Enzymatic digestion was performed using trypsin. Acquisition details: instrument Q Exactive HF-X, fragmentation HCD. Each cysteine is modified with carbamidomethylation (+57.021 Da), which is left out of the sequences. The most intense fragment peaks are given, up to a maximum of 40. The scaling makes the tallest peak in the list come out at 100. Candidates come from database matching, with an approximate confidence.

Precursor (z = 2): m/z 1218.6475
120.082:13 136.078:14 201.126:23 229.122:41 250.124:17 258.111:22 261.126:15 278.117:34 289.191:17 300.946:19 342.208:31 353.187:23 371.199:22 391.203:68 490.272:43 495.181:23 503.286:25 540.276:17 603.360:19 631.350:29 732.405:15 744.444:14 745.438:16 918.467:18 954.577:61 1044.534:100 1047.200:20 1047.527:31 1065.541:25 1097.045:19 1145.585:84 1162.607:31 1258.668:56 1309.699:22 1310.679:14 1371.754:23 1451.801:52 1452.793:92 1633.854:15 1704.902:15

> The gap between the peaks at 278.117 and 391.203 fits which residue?
Difference 113.086, in line with leucine or isoleucine (L/I) (residue mass 113.084).

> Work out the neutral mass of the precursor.
Subtract 1.00728 from the m/z and multiply the result by 2: 2435.280 Da.

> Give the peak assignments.
289.191 (y3), 1044.534 (y10), 1145.585 (y11), 1258.668 (y12), 1371.754 (y13), 1633.854 (y15), 1704.902 (y16), 278.117 (b2), 391.203 (b3), 490.272 (b4), 603.360 (b5), 732.405 (b6), 918.467 (b8), 1065.541 (b9), 201.126 (y2-NH3), 1047.527 (b9-H2O), 250.124 (a2), 342.208 (internal-VLE), 120.082 (immonium F), 136.078 (immonium Y)

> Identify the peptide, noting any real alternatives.
1. NYIVLEADFLLTPDAEETIAAK, 0.99

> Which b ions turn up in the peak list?
b2, b3, b4, b5, b6, b8 and b9.

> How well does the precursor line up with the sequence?
m/z calculated: 1218.6309. Resulting error: +13.7 ppm.

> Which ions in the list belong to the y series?
y3, y10, y11, y12, y13, y15 and y16.